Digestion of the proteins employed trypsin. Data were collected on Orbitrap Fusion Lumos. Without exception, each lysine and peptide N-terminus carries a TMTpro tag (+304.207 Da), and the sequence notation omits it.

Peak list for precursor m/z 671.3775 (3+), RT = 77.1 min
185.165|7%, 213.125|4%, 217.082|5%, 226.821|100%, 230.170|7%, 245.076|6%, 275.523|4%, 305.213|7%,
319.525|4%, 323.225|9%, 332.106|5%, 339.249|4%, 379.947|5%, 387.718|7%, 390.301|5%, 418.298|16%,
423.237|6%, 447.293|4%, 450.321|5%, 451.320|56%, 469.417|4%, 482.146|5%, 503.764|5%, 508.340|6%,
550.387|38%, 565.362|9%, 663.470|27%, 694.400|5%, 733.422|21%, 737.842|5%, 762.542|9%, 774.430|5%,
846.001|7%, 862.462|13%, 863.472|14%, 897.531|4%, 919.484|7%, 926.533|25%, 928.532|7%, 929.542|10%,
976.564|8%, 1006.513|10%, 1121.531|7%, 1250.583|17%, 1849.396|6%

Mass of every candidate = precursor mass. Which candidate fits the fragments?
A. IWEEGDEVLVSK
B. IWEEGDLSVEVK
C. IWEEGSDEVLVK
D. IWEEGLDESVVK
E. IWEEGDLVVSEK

C.

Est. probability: 99%
Peak labels:
217.08  DE-CO internal
245.08  DE internal
305.21  intact tag
332.11  SDE internal
390.30  a1
418.30  b1
451.32  y1
550.39  y2
663.47  y3
733.42  b3
762.54  y4
862.46  b4
919.48  b5
1006.51  b6
1121.53  b7
1250.58  b8
Likely also present: ASEISALIVEEGGK (3+, m/z 671.06): y2 508.34, y3 565.36, y4 694.40, b6 863.47, b7 976.56